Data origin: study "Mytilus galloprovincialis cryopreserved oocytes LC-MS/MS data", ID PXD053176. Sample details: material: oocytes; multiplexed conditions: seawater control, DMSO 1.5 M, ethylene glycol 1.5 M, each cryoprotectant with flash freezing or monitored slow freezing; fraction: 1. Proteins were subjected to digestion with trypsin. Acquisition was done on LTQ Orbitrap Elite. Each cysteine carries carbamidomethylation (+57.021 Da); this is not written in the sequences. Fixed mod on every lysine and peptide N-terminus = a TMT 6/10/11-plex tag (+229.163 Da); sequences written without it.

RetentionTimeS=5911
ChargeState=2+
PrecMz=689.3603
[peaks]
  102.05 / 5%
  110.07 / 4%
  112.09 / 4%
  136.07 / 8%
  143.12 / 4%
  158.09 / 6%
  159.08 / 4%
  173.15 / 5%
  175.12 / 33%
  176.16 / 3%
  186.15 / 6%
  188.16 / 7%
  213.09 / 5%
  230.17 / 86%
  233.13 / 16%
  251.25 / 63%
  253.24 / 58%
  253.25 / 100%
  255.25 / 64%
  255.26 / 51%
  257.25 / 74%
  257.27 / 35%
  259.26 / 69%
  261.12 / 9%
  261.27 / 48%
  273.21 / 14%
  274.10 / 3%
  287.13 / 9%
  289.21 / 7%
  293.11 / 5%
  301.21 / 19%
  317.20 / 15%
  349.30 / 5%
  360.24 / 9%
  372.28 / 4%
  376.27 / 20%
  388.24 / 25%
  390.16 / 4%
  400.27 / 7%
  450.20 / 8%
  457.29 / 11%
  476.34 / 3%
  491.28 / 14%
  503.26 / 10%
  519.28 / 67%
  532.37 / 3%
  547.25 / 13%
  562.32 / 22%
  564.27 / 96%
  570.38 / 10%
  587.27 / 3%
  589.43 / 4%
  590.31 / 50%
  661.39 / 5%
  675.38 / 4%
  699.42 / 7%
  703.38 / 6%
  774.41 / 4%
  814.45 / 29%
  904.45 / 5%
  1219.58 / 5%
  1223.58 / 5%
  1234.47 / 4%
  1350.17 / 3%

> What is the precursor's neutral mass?
Computed: 1376.706 Da. Method: (m/z − 1.00728) × 2.

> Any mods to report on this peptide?
Nope.

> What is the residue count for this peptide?
The peptide has 10 residues.

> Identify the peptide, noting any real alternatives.
1. AVGLEDPYER 0.99

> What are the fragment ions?
mz,ion
175.12,y1
564.27,y4
301.21,b1
400.27,b2
457.29,b3
570.38,b4
699.42,b5
814.45,b6
158.09,y1-17
287.13,y2-17
450.20,y3-17
547.25,y4-17
273.21,a1
372.28,a2
390.16,int PYE
102.05,immonium E
112.09,immonium R-17
136.07,immonium Y
230.17,cleaved tag

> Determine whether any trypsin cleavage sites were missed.
No.

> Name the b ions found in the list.
b1, b2, b3, b4, b5 and b6.

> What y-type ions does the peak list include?
y1 and y4.

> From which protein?
Oxysterol-binding protein (MGAL_10B005315, A0A8B6DK37), residues 95 to 104.